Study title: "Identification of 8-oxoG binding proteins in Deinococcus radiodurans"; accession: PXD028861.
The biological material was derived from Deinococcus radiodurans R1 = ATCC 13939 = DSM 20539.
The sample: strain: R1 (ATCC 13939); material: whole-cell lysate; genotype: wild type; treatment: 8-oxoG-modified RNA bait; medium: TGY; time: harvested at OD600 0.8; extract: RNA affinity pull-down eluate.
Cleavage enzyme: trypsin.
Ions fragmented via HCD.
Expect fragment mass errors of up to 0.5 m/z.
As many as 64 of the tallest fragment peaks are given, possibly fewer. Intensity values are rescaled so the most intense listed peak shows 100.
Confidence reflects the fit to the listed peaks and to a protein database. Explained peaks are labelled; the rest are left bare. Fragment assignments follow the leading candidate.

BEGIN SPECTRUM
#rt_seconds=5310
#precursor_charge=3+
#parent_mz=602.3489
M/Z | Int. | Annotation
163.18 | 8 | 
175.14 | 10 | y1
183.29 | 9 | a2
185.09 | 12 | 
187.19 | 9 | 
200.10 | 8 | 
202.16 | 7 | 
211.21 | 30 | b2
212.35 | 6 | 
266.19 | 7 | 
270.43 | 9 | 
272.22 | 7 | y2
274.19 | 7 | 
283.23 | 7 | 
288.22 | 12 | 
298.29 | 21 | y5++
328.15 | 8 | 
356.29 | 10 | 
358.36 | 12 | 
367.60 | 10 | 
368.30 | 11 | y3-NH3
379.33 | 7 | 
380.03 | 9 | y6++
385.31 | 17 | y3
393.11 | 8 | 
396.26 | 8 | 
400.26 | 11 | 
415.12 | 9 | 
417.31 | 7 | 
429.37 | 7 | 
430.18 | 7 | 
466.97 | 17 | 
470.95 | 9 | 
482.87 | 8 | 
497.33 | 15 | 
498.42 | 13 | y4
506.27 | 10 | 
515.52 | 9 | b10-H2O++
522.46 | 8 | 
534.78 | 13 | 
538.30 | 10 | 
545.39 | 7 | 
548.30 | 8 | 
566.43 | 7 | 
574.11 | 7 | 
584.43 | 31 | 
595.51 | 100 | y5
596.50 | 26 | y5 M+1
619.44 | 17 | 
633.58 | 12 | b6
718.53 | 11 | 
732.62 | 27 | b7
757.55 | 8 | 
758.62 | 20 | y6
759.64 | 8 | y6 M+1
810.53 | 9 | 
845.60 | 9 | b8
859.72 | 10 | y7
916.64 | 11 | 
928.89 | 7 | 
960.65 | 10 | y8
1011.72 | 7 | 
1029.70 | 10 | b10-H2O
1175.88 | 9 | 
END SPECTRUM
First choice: IPHADVVLTTYPLLPR, very strong, 99%
Modifications: none | Chemical formula: C85H137N21O22 | Calculated monoisotopic mass: 1804.0247 Da | Precursor mass error: +0.1 ppm | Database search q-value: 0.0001 | Measured neutral mass: 1804.025 Da | Stretches of unproven order: I1-P2, H3-V6